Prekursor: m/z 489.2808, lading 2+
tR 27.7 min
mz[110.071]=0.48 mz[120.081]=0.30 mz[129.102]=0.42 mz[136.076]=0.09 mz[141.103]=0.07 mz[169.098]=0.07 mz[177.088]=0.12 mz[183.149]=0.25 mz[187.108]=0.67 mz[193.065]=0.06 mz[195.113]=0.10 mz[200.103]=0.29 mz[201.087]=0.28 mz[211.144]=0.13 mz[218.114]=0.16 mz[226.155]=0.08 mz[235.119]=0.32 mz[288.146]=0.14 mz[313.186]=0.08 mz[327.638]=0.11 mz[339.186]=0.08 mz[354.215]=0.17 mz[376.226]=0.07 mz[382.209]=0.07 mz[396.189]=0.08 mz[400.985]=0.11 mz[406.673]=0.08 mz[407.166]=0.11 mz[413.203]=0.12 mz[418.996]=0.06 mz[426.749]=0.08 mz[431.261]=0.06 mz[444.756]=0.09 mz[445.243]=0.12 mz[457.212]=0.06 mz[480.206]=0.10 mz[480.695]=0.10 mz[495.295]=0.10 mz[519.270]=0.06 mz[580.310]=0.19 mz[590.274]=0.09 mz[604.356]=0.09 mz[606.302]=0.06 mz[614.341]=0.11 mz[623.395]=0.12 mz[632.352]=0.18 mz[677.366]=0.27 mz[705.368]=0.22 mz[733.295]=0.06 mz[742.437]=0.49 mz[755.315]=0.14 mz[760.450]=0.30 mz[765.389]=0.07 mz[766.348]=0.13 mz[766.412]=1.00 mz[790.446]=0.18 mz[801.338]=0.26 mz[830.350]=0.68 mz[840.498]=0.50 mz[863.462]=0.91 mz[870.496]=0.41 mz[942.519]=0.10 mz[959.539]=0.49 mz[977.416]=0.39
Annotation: 840.498 y8+, 742.437 b7-H2O+, 110.071 Imm-H, 870.496 b8-H2O+, 235.119 b2+, 760.450 b7+, 200.103 y2-H2O+, 201.087 y2-NH3+, 632.352 b6+, 218.114 y2+, 288.146 b3-H2O+, 614.341 b6-H2O+, 495.295 PAVNL internal, 604.356 a6+, 444.756 b8++, 382.209 PAVN internal, 519.270 b5+
Candidates, best first:
1. HPAVNLKQA: 0.99
Mods: none | Calculated mass: 976.5454 Da | Precursor mass error: +1.7 ppm | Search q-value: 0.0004

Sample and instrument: Species sampled: Homo sapiens. Recorded for this sample: material: primary tumor tissue (colon); clinical group: colorectal adenocarcinoma; extract: HLA class I peptides (W6/32 immunoprecipitation). Protease treatment was omitted before the peptides were measured. The mass spectrometer was Orbitrap Ascend.